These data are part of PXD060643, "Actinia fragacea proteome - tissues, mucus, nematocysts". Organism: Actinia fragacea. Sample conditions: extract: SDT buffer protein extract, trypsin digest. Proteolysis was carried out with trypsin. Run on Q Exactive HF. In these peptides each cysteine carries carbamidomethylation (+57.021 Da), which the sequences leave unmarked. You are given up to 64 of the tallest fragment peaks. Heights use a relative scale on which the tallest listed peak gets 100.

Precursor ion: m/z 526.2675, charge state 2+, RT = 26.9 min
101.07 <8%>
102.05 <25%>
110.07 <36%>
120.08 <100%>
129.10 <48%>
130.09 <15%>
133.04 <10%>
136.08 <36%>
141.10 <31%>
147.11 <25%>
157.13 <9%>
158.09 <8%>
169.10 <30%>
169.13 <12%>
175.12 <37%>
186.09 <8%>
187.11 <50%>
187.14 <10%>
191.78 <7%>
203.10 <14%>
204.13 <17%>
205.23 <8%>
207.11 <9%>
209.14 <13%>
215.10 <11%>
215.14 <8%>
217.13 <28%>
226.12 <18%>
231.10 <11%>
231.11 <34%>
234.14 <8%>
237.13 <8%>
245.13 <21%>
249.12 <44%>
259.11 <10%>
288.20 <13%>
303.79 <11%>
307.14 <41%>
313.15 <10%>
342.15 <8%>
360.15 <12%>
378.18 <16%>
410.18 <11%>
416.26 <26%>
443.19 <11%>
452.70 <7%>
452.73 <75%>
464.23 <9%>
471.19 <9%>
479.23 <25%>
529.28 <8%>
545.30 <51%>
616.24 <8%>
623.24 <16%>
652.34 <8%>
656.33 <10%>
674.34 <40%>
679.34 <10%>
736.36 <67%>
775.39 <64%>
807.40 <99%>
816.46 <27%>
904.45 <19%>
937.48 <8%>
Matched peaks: y(1) +K = 147.11; y(2) +C = 307.14; y(3) +A = 378.18; y(4) +T = 479.23; y(6) +SI = 679.34; y(7) +G = 736.36; y(8) +A = 807.40; y(9) +P = 904.45; y(9)++ = 452.73; b(2) +FP = 245.13; b(7) = 674.34; y(1)-H2O = 129.10; y(1)-NH3 = 130.09; b(7)-H2O = 656.33; a(2) = 217.13; int. PAG = 226.12; int. PAGS = 313.15; imm F = 120.08; imm C(cam) = 133.04
Candidates, best first: {"FPAGSITACK": "99%"}
Mass error: +3.4 ppm
Intensity explained: 46%
Backbone bonds with an ion: 8 of 9
Order not fixed by the main ion series: S5-I6